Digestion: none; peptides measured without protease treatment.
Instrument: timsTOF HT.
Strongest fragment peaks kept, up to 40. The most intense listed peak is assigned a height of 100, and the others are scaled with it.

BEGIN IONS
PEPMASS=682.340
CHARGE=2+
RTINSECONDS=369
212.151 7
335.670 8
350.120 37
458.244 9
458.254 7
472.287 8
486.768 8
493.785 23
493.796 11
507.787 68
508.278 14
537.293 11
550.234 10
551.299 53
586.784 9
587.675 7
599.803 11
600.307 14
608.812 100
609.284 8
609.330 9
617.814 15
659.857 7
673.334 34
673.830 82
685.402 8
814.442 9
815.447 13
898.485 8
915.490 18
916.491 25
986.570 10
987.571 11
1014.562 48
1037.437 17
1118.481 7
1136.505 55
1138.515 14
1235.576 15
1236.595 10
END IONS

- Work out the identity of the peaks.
  * 350.120 = y3
* 550.234 = y5
* 1037.437 = y9
* 1136.505 = y10
* 1235.576 = y11
* 685.402 = b6
* 814.442 = b7
* 915.490 = b8
* 458.244 = b8(2+)
* 1014.562 = b9
* 507.787 = b9(2+)
* 551.299 = b10(2+)
* 608.812 = b11(2+)
* 609.284 = y11-H2O(2+)
* 599.803 = b11-H2O(2+)
* 986.570 = a9
* 673.334 = precursor-H2O(2+)
* 673.830 = precursor-NH3(2+)
* 600.307 = b11-H2O(2+) 13C
* 987.571 = a9 13C

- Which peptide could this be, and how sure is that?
  KVVSRDETVSDE - almost certain

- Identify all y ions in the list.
  y3, y5, y9, y10 and y11.

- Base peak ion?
  m/z 608.812 is identified as b11(2+), representing the first 11 residues (KVVSRDETVSD), charge 2+.